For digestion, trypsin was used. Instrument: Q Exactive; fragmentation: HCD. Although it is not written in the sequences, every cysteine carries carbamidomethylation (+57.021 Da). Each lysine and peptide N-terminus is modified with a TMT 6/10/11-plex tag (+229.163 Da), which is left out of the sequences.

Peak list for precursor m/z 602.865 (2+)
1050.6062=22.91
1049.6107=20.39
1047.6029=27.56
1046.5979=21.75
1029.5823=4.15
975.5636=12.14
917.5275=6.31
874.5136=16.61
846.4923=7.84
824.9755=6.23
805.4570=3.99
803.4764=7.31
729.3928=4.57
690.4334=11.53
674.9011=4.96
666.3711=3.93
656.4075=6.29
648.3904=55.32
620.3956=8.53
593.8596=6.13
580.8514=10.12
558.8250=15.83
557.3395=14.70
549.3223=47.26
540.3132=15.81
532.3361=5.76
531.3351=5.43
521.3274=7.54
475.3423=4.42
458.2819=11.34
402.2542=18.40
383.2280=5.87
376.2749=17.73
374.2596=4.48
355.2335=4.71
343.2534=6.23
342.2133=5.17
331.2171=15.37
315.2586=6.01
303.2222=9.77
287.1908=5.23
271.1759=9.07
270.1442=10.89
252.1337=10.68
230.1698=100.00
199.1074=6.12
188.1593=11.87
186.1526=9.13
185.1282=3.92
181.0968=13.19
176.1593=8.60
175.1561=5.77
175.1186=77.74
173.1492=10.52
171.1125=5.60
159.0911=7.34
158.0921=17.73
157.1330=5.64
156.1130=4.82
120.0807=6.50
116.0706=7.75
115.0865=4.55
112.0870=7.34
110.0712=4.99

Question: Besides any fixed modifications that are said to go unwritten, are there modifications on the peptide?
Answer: No reportable modification.

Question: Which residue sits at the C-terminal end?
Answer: R (arginine).

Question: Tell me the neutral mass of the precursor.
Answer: It comes to 1203.715 Da, via (m/z − 1.00728) × 2.

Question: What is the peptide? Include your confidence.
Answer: TAFVPTALR (99%)

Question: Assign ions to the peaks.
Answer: 112.0870 (imm. R-17), 120.0807 (imm. F), 157.1330 (int AL-28), 158.0921 (y1-17), 171.1125 (int PT-28), 175.1186 (y1), 181.0968 (int PT-18), 185.1282 (int AL), 199.1074 (int PT), 230.1698 (intact tag), 252.1337 (int PTA-18), 270.1442 (int PTA), 271.1759 (y2-17), 303.2222 (a1), 331.2171 (b1), 342.2133 (y3-17), 374.2596 (a2), 383.2280 (int PTAL), 402.2542 (b2), 521.3274 (a3), 540.3132 (y5-17), 549.3223 (b3), 557.3395 (y5), 593.8596 (prec-18(2+)), 620.3956 (a4), 648.3904 (b4), 656.4075 (y6), 803.4764 (y7), 846.4923 (b6), 874.5136 (y8), 917.5275 (b7)

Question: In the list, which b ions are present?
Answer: b1, b2, b3, b4, b6 and b7.